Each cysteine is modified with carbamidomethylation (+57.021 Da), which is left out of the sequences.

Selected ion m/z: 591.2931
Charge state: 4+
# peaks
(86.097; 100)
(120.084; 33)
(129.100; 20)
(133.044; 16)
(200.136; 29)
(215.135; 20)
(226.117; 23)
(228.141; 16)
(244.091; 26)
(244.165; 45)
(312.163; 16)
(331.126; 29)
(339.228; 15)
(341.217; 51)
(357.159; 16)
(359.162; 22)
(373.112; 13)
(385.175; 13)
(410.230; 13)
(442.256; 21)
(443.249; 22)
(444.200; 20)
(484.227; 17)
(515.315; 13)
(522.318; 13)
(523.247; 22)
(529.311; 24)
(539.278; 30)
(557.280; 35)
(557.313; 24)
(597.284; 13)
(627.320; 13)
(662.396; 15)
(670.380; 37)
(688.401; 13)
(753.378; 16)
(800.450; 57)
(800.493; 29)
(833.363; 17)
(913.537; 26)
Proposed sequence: NLITDICTEQCTLSDQLLPK
Confidence: 0.90
Molecular formula: C99H168N26O36S2
Intensity explained: 44%
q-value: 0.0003
From protein: Nck-associated protein 1 (NCKAP1, Q9Y2A7)
Protein positions: 612-631
Species: Homo sapiens
Annotation: y2 = 244.165 | y7 = 800.450 | y8 = 913.537 | b3 = 341.217 | b6 = 670.380 | b5-H2O = 539.278 | a2 = 200.136 | internal SDQ = 331.126 | internal LITD = 443.249 | imm L/I = 86.097 | imm C(cam) = 133.044

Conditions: Sample: Homo sapiens. Enzyme: trypsin. The experiment used TripleTOF 5600 as its mass spectrometer.